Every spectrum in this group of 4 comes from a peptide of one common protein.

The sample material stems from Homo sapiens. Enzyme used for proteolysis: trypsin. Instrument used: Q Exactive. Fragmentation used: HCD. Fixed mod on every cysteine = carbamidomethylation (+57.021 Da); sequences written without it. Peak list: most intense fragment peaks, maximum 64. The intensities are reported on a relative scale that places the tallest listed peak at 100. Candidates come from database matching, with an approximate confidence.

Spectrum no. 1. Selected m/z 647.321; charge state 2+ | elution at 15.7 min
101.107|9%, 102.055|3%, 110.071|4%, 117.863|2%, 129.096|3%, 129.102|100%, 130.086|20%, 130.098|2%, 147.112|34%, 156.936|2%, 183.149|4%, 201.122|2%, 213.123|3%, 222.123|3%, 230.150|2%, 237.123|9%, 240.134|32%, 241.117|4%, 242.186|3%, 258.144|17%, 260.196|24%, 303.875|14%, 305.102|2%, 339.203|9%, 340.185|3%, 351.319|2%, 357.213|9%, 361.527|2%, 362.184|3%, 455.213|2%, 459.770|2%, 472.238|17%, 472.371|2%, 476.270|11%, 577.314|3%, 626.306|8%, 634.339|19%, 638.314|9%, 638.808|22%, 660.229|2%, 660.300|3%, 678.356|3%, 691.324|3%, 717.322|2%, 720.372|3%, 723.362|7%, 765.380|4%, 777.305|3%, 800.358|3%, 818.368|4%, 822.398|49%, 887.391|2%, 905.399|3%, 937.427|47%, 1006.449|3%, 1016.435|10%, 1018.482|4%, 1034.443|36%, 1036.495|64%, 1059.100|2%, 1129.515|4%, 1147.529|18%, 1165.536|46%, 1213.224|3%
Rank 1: KEVDGMGTSEIK
Estimated confidence: almost certain
Also possible: n/a
Annotation: a1 = 101.107, E immonium = 102.055, y1-H2O = 129.102, y1-NH3 = 130.086, y1 = 147.112, a2 = 230.150, b2-H2O = 240.134, b2-NH3 = 241.117, y2-H2O = 242.186, b2 = 258.144, y2 = 260.196, b3-H2O = 339.203, b3-NH3 = 340.185, b3 = 357.213, b4-NH3 = 455.213, b4 = 472.238, y4 = 476.270, y5 = 577.314, y6 = 634.339, prec-H2O^2+ = 638.314, prec-NH3^2+ = 638.808, b6 = 660.300, b7 = 717.322, y7 = 765.380, b8-H2O = 800.358, b8 = 818.368, y8 = 822.398, b9-H2O = 887.391, b9 = 905.399, y9 = 937.427, a10 = 1006.449, b10-H2O = 1016.435, y10-H2O = 1018.482, b10 = 1034.443, y10 = 1036.495, b11-H2O = 1129.515, b11 = 1147.529, y11 = 1165.536

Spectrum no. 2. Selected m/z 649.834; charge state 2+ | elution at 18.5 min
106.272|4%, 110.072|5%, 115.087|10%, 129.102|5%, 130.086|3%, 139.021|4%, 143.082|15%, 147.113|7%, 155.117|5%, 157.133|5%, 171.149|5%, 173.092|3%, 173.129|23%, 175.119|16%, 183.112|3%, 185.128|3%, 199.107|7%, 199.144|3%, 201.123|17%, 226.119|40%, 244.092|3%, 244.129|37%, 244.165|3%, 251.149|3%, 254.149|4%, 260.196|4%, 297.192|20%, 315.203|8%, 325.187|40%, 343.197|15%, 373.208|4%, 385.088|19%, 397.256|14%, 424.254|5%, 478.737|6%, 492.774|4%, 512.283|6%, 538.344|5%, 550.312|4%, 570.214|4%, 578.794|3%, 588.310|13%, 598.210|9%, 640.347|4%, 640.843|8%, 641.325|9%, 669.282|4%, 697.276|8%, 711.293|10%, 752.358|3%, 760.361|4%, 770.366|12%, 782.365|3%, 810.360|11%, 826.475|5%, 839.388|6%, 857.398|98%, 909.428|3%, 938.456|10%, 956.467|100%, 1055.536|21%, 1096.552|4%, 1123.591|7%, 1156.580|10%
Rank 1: AATVVSEEDHLK
Estimated confidence: almost certain
Also possible: n/a
Annotation: H immonium = 110.072, a2 = 115.087, y1-H2O = 129.102, y1-NH3 = 130.086, b2 = 143.082, y1 = 147.113, int. VV-CO = 171.149, int. AT = 173.092, int. TV-CO = 173.129, int. TV-H2O = 183.112, int. VV = 199.144, int. TV = 201.123, b3-H2O = 226.119, b3 = 244.129, int. HL = 251.149, y2 = 260.196, a4 = 315.203, b4-H2O = 325.187, b4 = 343.197, y3 = 397.256, b5-H2O = 424.254, y8^2+ = 478.737, y4 = 512.283, y10^2+ = 578.794, y5 = 641.325, y6-H2O = 752.358, y6 = 770.366, y7-H2O = 839.388, y7 = 857.398, y8-H2O = 938.456, y8 = 956.467, y9 = 1055.536, y10 = 1156.580

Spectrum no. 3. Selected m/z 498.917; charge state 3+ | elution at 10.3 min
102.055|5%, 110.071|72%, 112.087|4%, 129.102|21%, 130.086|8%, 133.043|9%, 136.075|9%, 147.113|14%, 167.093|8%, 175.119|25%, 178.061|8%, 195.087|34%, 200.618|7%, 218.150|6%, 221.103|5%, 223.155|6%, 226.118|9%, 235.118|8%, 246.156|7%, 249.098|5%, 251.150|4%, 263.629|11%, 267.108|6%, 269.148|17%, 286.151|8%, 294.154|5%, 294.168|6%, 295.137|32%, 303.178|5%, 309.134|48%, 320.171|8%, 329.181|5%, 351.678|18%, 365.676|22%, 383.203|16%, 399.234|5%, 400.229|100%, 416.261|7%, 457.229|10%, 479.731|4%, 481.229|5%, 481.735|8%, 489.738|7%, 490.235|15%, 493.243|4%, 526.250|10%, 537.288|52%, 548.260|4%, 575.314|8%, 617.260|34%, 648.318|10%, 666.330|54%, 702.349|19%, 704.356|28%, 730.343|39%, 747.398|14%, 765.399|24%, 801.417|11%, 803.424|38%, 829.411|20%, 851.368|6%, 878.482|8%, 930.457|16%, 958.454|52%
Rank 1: RHYCLVEHPQR
Estimated confidence: almost certain
Also possible: n/a
Annotation: E immonium = 102.055, H immonium = 110.071, R-NH3 immonium = 112.087, C(cam) immonium = 133.043, Y immonium = 136.075, y1 = 175.119, y3^2+ = 200.618, int. PQ = 226.118, int. HP = 235.118, int. EH-H2O = 249.098, int. EH = 267.108, y4^2+ = 269.148, y2-NH3 = 286.151, b2 = 294.168, y2 = 303.178, b4^2+ = 309.134, b5^2+ = 365.676, y6^2+ = 383.203, y3 = 400.229, b3 = 457.229, b7^2+ = 479.731, prec-NH3^3+ = 493.243, y4 = 537.288, b8^2+ = 548.260, b4 = 617.260, y5-H2O = 648.318, y5 = 666.330, a5 = 702.349, b5 = 730.343, y6 = 765.399, a6 = 801.417, b6 = 829.411, y7 = 878.482, a7 = 930.457, b7 = 958.454

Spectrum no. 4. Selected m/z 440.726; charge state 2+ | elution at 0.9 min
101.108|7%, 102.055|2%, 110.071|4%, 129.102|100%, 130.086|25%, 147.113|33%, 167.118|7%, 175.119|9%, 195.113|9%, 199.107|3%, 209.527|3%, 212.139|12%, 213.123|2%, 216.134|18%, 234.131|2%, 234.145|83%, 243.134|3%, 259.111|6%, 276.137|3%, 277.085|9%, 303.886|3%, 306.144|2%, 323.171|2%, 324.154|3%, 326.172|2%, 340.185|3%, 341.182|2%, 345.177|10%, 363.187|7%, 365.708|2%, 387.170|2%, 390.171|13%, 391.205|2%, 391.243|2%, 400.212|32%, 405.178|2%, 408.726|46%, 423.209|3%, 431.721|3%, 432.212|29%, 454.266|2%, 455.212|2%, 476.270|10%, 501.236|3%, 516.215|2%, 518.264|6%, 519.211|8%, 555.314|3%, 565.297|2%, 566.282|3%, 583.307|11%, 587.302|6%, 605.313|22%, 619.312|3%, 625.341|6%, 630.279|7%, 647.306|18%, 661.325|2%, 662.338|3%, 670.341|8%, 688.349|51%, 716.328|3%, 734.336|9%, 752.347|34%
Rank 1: KM[+15.9949]ELESK
Estimated confidence: almost certain
Also possible: n/a
Annotation: a1 = 101.108, E immonium = 102.055, y1-H2O = 129.102, y1-NH3 = 130.086, y1 = 147.113, b2-CH4SO = 212.139, y2-H2O = 216.134, y2 = 234.145, int. EL = 243.134, b2-NH3 = 259.111, b2 = 276.137, int. M[+15.9949]E = 277.085, b5^2+ = 324.154, b3-CH4SO = 341.182, y3-H2O = 345.177, y3 = 363.187, b3-H2O = 387.170, int. M[+15.9949]EL = 390.171, b3 = 405.178, prec-CH4SO^2+ = 408.726, prec-H2O^2+ = 431.721, prec-NH3^2+ = 432.212, b4-CH4SO = 454.266, y4 = 476.270, b4-NH3 = 501.236, b4 = 518.264, int. M[+15.9949]ELE = 519.211, b5-CH4SO = 583.307, y5-H2O = 587.302, y5 = 605.313, a5 = 619.312, b5-NH3 = 630.279, b5 = 647.306, b6-CH4SO = 670.341, y6-CH4SO = 688.349, b6-H2O = 716.328, b6 = 734.336, y6 = 752.347

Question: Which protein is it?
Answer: Ryanodine receptor 2 (RYR2, Q92736).